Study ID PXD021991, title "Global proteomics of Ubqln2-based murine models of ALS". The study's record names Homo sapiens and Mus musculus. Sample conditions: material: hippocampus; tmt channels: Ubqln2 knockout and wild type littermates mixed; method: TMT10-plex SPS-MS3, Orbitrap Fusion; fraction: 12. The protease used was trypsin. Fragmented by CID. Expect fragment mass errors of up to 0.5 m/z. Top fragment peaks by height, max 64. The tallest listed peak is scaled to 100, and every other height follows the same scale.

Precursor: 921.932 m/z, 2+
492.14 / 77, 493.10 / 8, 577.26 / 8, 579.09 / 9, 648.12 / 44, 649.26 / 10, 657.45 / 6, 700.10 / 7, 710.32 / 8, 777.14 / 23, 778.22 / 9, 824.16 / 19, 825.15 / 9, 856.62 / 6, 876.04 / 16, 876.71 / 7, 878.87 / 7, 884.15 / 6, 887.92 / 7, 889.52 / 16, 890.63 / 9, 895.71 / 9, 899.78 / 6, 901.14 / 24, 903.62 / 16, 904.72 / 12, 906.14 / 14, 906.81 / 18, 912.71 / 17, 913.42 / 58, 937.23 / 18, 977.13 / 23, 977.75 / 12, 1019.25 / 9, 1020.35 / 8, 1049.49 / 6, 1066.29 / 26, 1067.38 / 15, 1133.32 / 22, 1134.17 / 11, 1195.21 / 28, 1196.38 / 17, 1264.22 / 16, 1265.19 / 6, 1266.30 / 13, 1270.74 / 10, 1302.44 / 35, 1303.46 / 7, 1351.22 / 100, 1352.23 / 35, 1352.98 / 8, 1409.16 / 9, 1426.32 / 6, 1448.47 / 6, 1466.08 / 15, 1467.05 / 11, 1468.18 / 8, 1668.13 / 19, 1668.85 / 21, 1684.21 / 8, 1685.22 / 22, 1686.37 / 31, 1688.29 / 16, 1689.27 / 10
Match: (+229.16)-FDSMNLEEAC(+57.02)LER, probability 0.99
Modified residues: a TMT 6/10/11-plex tag on the N-terminus and carbamidomethylation on C10
Elemental formula: C74[13C]4H124N19[15N]O27S2
Calculated mass: 1841.8491 Da
Share of listed intensity explained: 54%
Backbone bonds with an ion: 9 of 12
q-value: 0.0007
Protein match: Adenylate cyclase type 9 (Adcy9, P51830)
Residues: 95-107
Order not fixed by the main ion series: F1-D2, L11-R13
Fragment annotation: y11 1351.22, b2 492.14, y5 648.12, y11 M+1 1352.23, b8 1195.21, b7 1066.29, y6 777.14, y9 1133.32, b5 824.16, b6 937.23, b8 M+1 1196.38, p-H2O^2+ 912.71, y10 1264.22, b7 M+1 1067.38, y7 906.14, b9 1266.30, y9 M+1 1134.17, y5 M+1 649.26, b5 M+1 825.15, y8 1019.25, b3 579.09, y6 M+1 778.22, b2 M+1 493.10, b4 710.32, y4 577.26, b10 1426.32, b7-NH3 1049.49, y12-H2O 1448.47, y10 M+1 1265.19